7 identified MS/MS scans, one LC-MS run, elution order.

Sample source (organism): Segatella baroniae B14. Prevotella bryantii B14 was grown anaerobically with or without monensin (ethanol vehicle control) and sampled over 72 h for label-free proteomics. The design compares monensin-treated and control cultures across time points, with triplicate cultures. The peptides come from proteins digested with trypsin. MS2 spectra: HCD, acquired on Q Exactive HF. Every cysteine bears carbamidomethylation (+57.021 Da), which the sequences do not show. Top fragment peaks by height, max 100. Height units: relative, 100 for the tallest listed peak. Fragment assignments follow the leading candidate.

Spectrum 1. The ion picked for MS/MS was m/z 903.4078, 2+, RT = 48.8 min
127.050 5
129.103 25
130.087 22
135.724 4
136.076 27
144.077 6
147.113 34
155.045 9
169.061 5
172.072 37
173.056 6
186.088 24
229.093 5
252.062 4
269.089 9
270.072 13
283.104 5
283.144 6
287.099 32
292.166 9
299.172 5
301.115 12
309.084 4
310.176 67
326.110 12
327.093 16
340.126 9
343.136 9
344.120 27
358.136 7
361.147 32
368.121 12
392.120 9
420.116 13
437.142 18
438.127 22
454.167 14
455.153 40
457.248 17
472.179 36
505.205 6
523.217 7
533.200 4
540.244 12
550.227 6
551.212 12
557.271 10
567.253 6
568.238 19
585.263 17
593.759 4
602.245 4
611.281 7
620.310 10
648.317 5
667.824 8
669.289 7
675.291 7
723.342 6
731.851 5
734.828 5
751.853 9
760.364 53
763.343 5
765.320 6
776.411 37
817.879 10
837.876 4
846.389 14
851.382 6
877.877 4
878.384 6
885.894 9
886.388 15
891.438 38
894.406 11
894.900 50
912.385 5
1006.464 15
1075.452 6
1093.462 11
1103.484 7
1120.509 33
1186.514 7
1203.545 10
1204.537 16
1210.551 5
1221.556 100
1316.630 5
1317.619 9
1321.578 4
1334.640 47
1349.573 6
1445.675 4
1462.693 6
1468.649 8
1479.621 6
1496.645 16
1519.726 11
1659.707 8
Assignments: 147.113 = y(1), 310.176 = y(2), 457.248 = y(3), 620.310 = y(4), 776.411 = y(5), 891.438 = y(6), 1006.464 = y(7), 1120.509 = y(8), 1221.556 = y(9), 611.281 = y(9)++, 1334.640 = y(10), 667.824 = y(10)++, 1462.693 = y(11), 731.851 = y(11)++, 1519.726 = y(12), 760.364 = y(12)++, 817.879 = y(13)++, 846.389 = y(14)++, 172.072 = b(2), 287.099 = b(3), 344.120 = b(4), 472.179 = b(5), 585.263 = b(6), 1186.514 = b(11), 593.759 = b(11)++, 1349.573 = b(12), 675.291 = b(12)++, 1496.645 = b(13), 1659.707 = b(14), 129.103 = y(1)-H2O, 130.087 = y(1)-NH3, 292.166 = y(2)-H2O, 1103.484 = y(8)-NH3, 1203.545 = y(9)-H2O, 1204.537 = y(9)-NH3, 1316.630 = y(10)-H2O, 1317.619 = y(10)-NH3, 1445.675 = y(11)-NH3, 723.342 = y(11)-NH3++, 751.853 = y(12)-NH3++, 837.876 = y(14)-NH3++, 155.045 = b(2)-NH3, 269.089 = b(3)-H2O, 270.072 = b(3)-NH3, 326.110 = b(4)-H2O, 327.093 = b(4)-NH3, 454.167 = b(5)-H2O, 455.153 = b(5)-NH3, 567.253 = b(6)-H2O, 568.238 = b(6)-NH3, 669.289 = b(7)-NH3, 1479.621 = b(13)-NH3, 144.077 = a(2), 557.271 = a(6), 1321.578 = a(12), 1468.649 = a(13), 894.406 = precursor-H2O++, 894.900 = precursor-NH3++, 173.056 = internal GD, 186.088 = internal GQ, 299.172 = internal GQI, 301.115 = internal DGQ, 358.136 = internal GDGQ, 550.227 = internal DDRY, 136.076 = imm. Y
ID: NGDGQITNDDRYFYK (very high)
Formula: C78H112N22O28
Monoisotopic mass: 1804.8016 Da
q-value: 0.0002

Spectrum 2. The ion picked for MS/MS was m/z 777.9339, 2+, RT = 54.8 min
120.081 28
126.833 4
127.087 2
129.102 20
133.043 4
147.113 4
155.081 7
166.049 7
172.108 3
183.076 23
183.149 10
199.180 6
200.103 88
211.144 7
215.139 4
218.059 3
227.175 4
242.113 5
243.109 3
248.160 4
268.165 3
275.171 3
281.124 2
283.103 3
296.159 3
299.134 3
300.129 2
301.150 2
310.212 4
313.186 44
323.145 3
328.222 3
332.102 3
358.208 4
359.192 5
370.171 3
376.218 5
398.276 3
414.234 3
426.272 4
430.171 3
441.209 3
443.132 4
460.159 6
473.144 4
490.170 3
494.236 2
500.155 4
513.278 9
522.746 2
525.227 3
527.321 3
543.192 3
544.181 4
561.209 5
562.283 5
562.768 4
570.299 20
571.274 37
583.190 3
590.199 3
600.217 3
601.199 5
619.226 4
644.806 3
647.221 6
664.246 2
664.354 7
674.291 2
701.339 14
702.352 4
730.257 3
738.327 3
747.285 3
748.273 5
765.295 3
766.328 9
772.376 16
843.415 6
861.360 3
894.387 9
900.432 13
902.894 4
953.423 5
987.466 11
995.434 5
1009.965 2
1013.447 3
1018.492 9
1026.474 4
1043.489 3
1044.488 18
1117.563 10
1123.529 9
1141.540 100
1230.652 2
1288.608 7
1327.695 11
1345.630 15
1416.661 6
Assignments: 147.113 = y(1), 275.171 = y(3), 1018.492 = y(9), 1117.563 = y(10), 1230.652 = y(11), 1327.695 = y(12), 664.354 = y(12)++, 129.102 = y(1)-H2O, 211.144 = b(2)-NH3
ID: VKPIVSNNWEIGAK (high)
Formula: C71H115N19O20
Monoisotopic mass: 1553.8566 Da
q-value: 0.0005
Probable co-eluting peptide: AQLLTGCGNAGFPGSGAAMGHQTK (3+, m/z 777.70): 200.103 = b(2), 248.160 = y(2), 313.186 = b(3), 376.218 = y(3), 426.272 = b(4), 513.278 = y(4), 527.321 = b(5), 570.299 = y(5), 701.339 = y(6), 772.376 = y(7), 843.415 = y(8), 900.432 = y(9), 987.466 = y(10), 1043.489 = b(11), 1044.488 = y(11), 1141.540 = y(12), 1288.608 = y(13), 1345.630 = y(14), 1416.661 = y(15)

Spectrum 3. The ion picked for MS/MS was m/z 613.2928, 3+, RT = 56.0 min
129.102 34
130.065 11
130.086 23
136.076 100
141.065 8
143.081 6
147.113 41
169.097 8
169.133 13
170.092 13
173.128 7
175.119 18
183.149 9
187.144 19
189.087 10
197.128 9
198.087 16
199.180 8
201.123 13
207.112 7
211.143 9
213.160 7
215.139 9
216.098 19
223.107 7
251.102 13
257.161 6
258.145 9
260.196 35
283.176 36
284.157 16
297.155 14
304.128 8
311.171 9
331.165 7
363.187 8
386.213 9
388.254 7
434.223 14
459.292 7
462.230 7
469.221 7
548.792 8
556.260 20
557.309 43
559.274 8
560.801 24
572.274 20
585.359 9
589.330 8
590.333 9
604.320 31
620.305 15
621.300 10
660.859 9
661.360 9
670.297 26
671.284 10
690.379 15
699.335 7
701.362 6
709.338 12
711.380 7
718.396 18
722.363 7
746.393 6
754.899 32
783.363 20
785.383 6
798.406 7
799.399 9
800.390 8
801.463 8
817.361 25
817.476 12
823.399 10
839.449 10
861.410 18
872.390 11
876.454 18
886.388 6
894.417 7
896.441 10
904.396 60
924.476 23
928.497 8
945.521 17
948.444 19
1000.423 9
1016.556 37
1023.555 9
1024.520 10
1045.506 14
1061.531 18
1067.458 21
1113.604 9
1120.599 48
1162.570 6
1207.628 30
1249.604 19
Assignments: 147.113 = y(1), 363.187 = y(3), 434.223 = y(4), 620.305 = y(5), 783.363 = y(6), 896.441 = y(7), 1024.520 = y(8), 143.081 = b(2), 129.102 = y(1)-H2O, 130.086 = y(1)-NH3, 136.076 = imm. Y
ID: AAVNGADSQQLYWATDK (very high)
Formula: C80H120N22O28
Monoisotopic mass: 1836.8642 Da
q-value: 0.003
Probable co-eluting peptide: GTYSFNSYMR (2+, m/z 613.27): 175.119 = y(1), 469.221 = y(3), 670.297 = y(5), 817.361 = y(6), 904.396 = y(7), 1067.458 = y(8)

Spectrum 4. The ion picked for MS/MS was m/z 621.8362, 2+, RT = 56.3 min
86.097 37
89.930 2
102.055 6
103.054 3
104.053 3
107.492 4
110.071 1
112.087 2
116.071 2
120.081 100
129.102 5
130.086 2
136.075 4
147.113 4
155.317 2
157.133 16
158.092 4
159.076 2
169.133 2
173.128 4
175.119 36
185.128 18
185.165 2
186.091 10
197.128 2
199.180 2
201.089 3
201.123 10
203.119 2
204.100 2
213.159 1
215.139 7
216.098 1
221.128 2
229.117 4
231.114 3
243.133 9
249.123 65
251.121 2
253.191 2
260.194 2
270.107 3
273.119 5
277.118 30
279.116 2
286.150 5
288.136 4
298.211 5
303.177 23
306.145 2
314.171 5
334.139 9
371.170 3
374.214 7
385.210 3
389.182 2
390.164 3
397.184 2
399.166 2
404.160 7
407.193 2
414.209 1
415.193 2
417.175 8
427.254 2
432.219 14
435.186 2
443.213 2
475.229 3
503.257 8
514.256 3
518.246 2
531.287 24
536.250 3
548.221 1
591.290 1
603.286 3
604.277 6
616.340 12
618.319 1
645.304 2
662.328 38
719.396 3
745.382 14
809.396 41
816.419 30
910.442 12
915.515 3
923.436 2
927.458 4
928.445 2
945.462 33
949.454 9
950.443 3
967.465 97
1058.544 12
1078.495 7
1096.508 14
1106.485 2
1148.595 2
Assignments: 175.119 = y(1), 303.177 = y(2), 374.214 = y(3), 503.257 = y(4), 616.340 = y(5), 745.382 = y(6), 816.419 = y(7), 945.462 = y(8), 1058.544 = y(9), 185.128 = b(2), 298.211 = b(3), 427.254 = b(4), 158.092 = y(1)-NH3, 286.150 = y(2)-NH3, 927.458 = y(8)-H2O, 157.133 = a(2), 314.171 = internal IEA, 443.213 = internal IEAE, 86.097 = imm. L/I, 102.055 = imm. E, 112.087 = imm. R-NH3
ID: ALIEAELEAQR (very high)
Formula: C53H91N15O19
Monoisotopic mass: 1241.6616 Da
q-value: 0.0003
Probable co-eluting peptide: FEGTFMVEQR (2+, m/z 622.29): 277.118 = b(2), 334.139 = b(3), 432.219 = y(3), 435.186 = b(4), 531.287 = y(4), 662.328 = y(5), 809.396 = y(6), 910.442 = y(7), 967.465 = y(8), 1096.508 = y(9)

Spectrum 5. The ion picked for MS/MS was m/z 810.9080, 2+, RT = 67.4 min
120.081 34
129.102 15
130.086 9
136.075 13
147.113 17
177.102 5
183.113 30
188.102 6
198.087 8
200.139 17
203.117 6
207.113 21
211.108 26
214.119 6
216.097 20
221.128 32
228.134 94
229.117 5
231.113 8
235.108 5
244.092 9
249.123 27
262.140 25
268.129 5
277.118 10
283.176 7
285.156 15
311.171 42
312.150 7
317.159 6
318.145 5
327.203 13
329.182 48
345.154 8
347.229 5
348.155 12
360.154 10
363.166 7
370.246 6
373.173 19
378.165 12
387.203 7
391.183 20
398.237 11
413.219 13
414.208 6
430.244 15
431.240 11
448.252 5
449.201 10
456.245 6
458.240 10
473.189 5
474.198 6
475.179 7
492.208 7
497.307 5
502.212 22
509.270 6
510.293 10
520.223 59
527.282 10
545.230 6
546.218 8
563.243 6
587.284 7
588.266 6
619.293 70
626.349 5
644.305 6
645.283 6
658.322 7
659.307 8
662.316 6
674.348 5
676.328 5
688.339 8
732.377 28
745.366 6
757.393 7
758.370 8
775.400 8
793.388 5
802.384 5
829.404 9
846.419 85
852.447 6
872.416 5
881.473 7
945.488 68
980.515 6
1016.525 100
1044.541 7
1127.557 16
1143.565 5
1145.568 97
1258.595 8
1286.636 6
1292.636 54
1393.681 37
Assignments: 147.113 = y(1), 262.140 = y(2), 391.183 = y(3), 520.223 = y(4), 619.293 = y(5), 732.377 = y(6), 846.419 = y(7), 945.488 = y(8), 1016.525 = y(9), 1145.568 = y(10), 1292.636 = y(11), 1393.681 = y(12), 228.134 = b(2), 329.182 = b(3), 676.328 = b(6), 775.400 = b(7), 129.102 = y(1)-H2O, 130.086 = y(1)-NH3, 373.173 = y(3)-H2O, 502.212 = y(4)-H2O, 1127.557 = y(10)-H2O, 688.339 = y(12)-H2O++, 745.366 = y(13)-H2O++, 211.108 = b(2)-NH3, 311.171 = b(3)-H2O, 458.240 = b(4)-H2O, 587.284 = b(5)-H2O, 588.266 = b(5)-NH3, 658.322 = b(6)-H2O, 659.307 = b(6)-NH3, 757.393 = b(7)-H2O, 758.370 = b(7)-NH3, 872.416 = b(8)-NH3, 200.139 = a(2), 188.102 = internal NT-CO, 198.087 = internal NT-H2O, 214.119 = internal VN, 216.097 = internal NT, 221.128 = internal TF-CO, 229.117 = internal VE, 231.113 = internal TF-H2O, 249.123 = internal TF, 277.118 = internal FE, 285.156 = internal AVN, 327.203 = internal VNI, 345.154 = internal NTF-H2O, 348.155 = internal FEA, 360.154 = internal TFE-H2O, 363.166 = internal NTF, 378.165 = internal TFE, 398.237 = internal AVNI, 449.201 = internal TFEA, 456.245 = internal NIVE, 473.189 = internal VEED, 492.208 = internal NTFE, 120.081 = imm. F
ID: LNTFEAVNIVEEDK (very high)
Formula: C71H113N17O26
Monoisotopic mass: 1619.8043 Da
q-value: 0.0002

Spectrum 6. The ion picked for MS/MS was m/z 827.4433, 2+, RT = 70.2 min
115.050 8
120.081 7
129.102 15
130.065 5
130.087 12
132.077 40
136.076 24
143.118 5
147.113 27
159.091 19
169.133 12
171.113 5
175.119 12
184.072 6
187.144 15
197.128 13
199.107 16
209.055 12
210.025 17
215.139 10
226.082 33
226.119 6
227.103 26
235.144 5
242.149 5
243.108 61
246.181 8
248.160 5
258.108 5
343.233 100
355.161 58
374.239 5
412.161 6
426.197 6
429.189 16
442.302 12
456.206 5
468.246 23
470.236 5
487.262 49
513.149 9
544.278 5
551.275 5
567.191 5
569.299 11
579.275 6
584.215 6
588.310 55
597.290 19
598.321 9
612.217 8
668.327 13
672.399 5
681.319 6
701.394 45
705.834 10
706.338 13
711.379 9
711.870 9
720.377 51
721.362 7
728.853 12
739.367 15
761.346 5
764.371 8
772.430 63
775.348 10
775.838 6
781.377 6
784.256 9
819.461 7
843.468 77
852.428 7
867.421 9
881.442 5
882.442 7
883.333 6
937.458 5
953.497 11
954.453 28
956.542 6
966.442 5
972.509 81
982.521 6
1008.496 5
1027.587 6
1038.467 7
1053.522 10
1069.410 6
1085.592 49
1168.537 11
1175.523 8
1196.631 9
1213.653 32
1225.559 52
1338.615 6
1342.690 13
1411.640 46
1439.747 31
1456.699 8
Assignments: 175.119 = y(1), 487.262 = y(4), 588.310 = y(5), 701.394 = y(6), 772.430 = y(7), 843.468 = y(8), 972.509 = y(9), 1085.592 = y(10), 1213.653 = y(11), 1342.690 = y(12), 1439.747 = y(13), 720.377 = y(13)++, 215.139 = b(2), 953.497 = b(9), 470.236 = y(4)-NH3, 1196.631 = y(11)-NH3, 598.321 = y(11)-H2O++, 711.379 = y(13)-H2O++, 711.870 = y(13)-NH3++, 197.128 = b(2)-H2O, 187.144 = a(2), 355.161 = internal PEQ, 456.206 = internal TPEQ, 468.246 = internal PEQL, 597.290 = internal PEQLE, 668.327 = internal PEQLEA
ID: ITPEQLEAAITPNTR (very high)
Formula: C71H120N20O25
Monoisotopic mass: 1652.8733 Da
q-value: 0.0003

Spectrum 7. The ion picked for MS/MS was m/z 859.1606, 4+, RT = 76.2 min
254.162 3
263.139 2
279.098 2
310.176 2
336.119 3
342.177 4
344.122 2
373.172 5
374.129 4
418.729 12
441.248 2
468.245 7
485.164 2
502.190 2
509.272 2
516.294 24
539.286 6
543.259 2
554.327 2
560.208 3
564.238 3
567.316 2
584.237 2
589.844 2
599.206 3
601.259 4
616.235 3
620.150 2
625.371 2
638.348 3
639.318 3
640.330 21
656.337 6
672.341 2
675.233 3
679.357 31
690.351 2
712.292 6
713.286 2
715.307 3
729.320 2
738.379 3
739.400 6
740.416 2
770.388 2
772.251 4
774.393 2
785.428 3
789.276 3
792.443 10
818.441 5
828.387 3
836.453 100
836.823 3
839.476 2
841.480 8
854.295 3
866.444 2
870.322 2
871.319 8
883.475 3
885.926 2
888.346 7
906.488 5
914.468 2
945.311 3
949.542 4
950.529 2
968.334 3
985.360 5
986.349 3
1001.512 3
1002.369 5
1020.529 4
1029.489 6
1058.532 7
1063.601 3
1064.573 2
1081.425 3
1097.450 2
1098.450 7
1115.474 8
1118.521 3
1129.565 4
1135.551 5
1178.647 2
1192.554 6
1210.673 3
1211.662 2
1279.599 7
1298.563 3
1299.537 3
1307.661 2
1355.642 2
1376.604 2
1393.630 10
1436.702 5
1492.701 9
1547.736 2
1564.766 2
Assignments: 310.176 = y(2), 468.245 = y(4), 539.286 = y(5), 640.330 = y(6), 739.400 = y(7), 836.453 = y(8), 418.729 = y(8)++, 949.542 = y(9), 690.351 = y(13)++, 1436.702 = y(14), 1564.766 = y(15), 374.129 = b(4), 560.208 = b(5), 675.233 = b(6), 789.276 = b(7), 888.346 = b(8), 1115.474 = b(10), 818.441 = y(8)-H2O, 1547.736 = y(15)-NH3, 772.251 = b(7)-NH3, 870.322 = b(8)-H2O, 871.319 = b(8)-NH3, 985.360 = b(9)-NH3, 1097.450 = b(10)-H2O, 1098.450 = b(10)-NH3, 1299.537 = b(13)-NH3, 342.177 = internal LNN, 344.122 = internal NDN, 441.248 = internal NVNI
ID: SDGNWDNVNIGGSLNNLVQGSNDNIPVTAGTYK (very high)
Formula: C145H225N43O54
Monoisotopic mass: 3432.6182 Da
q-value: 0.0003
Probable co-eluting peptide: LIVNSYDEFASYLGK (2+, m/z 859.94): 567.316 = y(5), 638.348 = y(6), 914.468 = y(8), 1029.489 = y(9), 1192.554 = y(10), 1393.630 = y(12), 1492.701 = y(13)